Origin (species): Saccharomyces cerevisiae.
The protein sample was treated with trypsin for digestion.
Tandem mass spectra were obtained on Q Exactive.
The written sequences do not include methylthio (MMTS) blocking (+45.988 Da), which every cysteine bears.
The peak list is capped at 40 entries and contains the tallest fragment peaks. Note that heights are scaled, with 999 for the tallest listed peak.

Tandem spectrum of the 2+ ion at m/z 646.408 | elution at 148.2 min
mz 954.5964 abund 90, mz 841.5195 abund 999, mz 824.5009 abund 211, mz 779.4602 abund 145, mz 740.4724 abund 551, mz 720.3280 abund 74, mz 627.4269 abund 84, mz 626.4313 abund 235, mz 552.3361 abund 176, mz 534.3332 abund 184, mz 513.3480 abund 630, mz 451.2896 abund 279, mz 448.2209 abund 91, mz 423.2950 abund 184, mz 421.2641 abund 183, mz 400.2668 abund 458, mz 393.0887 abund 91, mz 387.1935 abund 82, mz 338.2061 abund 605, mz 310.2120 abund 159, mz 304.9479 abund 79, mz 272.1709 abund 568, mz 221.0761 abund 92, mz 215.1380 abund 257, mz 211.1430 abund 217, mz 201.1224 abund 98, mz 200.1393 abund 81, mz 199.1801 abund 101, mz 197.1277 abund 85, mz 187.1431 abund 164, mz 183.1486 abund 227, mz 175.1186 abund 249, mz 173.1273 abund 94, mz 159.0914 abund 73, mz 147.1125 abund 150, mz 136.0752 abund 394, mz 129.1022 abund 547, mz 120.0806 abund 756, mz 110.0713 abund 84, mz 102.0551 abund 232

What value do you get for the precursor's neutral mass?
Mass (neutral) 1290.801 Da, computed as (m/z − 1.00728) × 2.

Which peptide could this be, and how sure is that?
[Gln->pyro-Glu]-QILLTNIIKPR
Conf.: firm, 99%

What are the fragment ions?
841.5195 -> y7, 513.3480 -> y4, 338.2061 -> b3, 272.1709 -> y2, 740.4724 -> y6, 400.2668 -> y3, 451.2896 -> b4, 215.1380 -> internal-LT, 175.1186 -> y1, 626.4313 -> y5, 824.5009 -> y7-NH3, 423.2950 -> a4, 421.2641 -> y7^2, 552.3361 -> b5, 187.1431 -> internal-LT-CO, 310.2120 -> a3, 779.4602 -> b7, 954.5964 -> y8, 197.1277 -> a2

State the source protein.
Uncharacterized membrane protein YJR124C (YJR124C, P47159), residues 369 to 379.

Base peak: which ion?
Identity of m/z 841.5195: y7 - the last 7 residues (TNIIKPR), charge 1+.

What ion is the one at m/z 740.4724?
That peak, m/z 740.4724, is y6: the last 6 residues (NIIKPR), charge 1+.

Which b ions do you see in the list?
b3, b4, b5 and b7.